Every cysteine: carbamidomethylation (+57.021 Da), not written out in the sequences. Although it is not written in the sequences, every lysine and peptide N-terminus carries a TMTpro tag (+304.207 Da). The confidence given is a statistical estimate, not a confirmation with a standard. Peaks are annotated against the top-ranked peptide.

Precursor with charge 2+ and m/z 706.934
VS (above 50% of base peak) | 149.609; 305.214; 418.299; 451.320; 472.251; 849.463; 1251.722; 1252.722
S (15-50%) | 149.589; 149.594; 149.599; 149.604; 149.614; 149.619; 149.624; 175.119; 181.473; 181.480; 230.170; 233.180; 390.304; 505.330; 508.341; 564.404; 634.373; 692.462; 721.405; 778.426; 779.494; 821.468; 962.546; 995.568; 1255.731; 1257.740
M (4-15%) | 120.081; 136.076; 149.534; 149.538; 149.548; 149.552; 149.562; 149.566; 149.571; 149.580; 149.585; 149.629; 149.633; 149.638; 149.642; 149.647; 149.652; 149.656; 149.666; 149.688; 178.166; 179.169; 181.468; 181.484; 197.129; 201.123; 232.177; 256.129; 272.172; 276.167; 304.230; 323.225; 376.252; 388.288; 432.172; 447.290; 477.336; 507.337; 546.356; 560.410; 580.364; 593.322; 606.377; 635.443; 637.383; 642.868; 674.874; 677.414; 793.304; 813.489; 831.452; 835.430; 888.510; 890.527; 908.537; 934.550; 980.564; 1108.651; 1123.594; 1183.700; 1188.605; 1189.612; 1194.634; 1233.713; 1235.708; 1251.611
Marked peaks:
| m/z | ion |
|---|---|
| 451.320 | y1 +K |
| 564.404 | y2 +I |
| 635.443 | y3 +A |
| 692.462 | y4 +G |
| 779.494 | y5 +S |
| 908.537 | y6 +E |
| 995.568 | y7 +S |
| 418.299 | b1 +L |
| 505.330 | b2 +S |
| 634.373 | b3 +E |
| 721.405 | b4 +S |
| 778.426 | b5 +G |
| 849.463 | b6 +A |
| 962.546 | b7 +I |
| 890.527 | y6-H2O |
| 831.452 | b6-H2O |
| 390.304 | a1 |
| 477.336 | a2 |
| 606.377 | a3 |
| 821.468 | a6 |
| 934.550 | a7 |
| 305.214 | tag ion |
Likeliest peptide: LSESGAIK
Est. probability: 99%
Monoisotopic mass: 1411.8532 Da; Matched intensity: 38%; From protein: Phosducin-like protein 3 (Pdcl3, Q8BVF2); Protein's organism: Mus musculus

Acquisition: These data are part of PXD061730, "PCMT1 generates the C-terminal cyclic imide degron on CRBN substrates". The study covers Homo sapiens and Mus musculus. Urea lysis, reduction and alkylation, methanol-chloroform precipitation, Lys-C/trypsin digestion, TMTpro 16-plex labelling, high-pH reverse-phase fractionation into 20 pooled fractions, LC-MS/MS on an Orbitrap Eclipse. Sample details: run type: fraction series; material: hippocampus; tmt channels: wild type and Crbn knockout mice (4 each); fraction: 10. Protease for the digest: trypsin. The mass spectrometer used was Orbitrap Eclipse, with HCD as the fragmentation method.